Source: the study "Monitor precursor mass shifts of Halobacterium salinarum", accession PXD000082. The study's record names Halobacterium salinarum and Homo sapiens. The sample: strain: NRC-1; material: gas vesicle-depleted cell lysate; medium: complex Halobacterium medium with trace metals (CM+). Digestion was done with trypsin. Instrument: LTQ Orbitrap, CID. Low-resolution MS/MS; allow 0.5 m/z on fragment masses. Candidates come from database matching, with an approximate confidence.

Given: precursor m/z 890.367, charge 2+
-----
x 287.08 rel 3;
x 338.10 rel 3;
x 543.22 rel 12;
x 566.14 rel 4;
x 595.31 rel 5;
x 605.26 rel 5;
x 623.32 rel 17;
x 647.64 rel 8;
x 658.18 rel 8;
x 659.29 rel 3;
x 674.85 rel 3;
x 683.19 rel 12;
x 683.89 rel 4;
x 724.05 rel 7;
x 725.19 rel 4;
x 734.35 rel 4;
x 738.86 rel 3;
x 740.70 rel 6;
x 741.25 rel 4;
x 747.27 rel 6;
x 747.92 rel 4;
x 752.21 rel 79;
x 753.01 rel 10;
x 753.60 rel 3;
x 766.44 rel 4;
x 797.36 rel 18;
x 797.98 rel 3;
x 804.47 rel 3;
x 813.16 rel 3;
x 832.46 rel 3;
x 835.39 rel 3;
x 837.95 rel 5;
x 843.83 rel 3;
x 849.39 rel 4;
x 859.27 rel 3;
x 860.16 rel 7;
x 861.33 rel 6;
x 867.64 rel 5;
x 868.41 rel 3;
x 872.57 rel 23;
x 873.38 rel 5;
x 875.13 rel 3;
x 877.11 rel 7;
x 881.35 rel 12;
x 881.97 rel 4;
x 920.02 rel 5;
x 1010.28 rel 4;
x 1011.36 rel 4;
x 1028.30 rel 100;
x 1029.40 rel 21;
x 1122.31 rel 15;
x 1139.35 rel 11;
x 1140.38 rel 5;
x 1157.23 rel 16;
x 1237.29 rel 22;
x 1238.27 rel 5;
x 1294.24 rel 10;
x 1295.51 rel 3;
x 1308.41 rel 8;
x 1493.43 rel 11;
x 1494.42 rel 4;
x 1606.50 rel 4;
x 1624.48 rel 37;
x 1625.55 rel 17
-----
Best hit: GELDAHEPASDDANAMH - 99%
Elemental formula: C71H106N22O30S | Monoisotopic mass: 1778.7166 Da | Backbone bonds with an ion: 12 of 16 | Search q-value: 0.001 | Observed mass: 1778.719 Da | Order not shown by the fragments: G1-E2, P8-A9, S10-D11, N14-A15
Ions assigned: 287.08 (y2); 543.22 (y5); 605.26 (b6-H2O); 623.32 (b6); 647.64 (y12(2+)); 658.18 (y6); 659.29 (y6 M+1); 683.19 (y13(2+)); 740.70 (y14(2+)); 752.21 (b7); 753.01 (b7 M+1); 797.36 (y15(2+)); 860.16 (y8); 881.35 (p-H2O(2+)); 1010.28 (y10-H2O); 1028.30 (y10); 1029.40 (y10 M+1); 1122.31 (b11); 1139.35 (y11-H2O); 1140.38 (y11-H2O M+1); 1157.23 (y11); 1237.29 (b12); 1238.27 (b12 M+1); 1294.24 (y12); 1308.41 (b13); 1493.43 (b15); 1494.42 (b15 M+1); 1606.50 (b16-H2O); 1624.48 (b16); 1625.55 (b16 M+1)